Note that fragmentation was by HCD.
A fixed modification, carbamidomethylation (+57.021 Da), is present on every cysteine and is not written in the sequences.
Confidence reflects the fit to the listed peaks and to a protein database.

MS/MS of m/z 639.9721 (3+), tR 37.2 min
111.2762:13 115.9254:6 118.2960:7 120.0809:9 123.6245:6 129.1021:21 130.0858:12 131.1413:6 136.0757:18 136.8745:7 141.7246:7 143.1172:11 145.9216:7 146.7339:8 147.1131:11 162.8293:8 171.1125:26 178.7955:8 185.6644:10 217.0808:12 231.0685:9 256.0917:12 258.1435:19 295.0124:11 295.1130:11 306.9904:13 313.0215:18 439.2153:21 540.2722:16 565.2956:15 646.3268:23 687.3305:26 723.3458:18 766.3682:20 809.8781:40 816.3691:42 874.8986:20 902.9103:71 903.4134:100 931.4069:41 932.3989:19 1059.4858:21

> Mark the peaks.
120.0809 (immonium F), 129.1021 (y1-H2O), 130.0858 (y1-NH3), 136.0757 (immonium Y), 143.1172 (a2), 147.1131 (y1), 171.1125 (b2), 217.0808 (ES internal), 258.1435 (y2-H2O), 439.2153 (y3), 540.2722 (y4), 687.3305 (y5), 766.3682 (y13 2+), 809.8781 (y14 2+), 816.3691 (y6), 902.9103 (y16 2+), 903.4134 (y16 2+ 13C), 931.4069 (y7), 1059.4858 (y8)

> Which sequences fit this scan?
{"IGESSANSLKDEFTYEK": 0.99}

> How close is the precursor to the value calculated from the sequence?
By calculation the m/z is 639.9741, which means an error of -3.1 ppm.

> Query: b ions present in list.
b2.

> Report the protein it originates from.
E3 ubiquitin-protein ligase RNF13 (RNF13, O43567), residues 150 to 166.

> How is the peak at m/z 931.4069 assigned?
It is y7 at m/z 931.4069: the last 7 residues (DEFTYEK), charge 1+.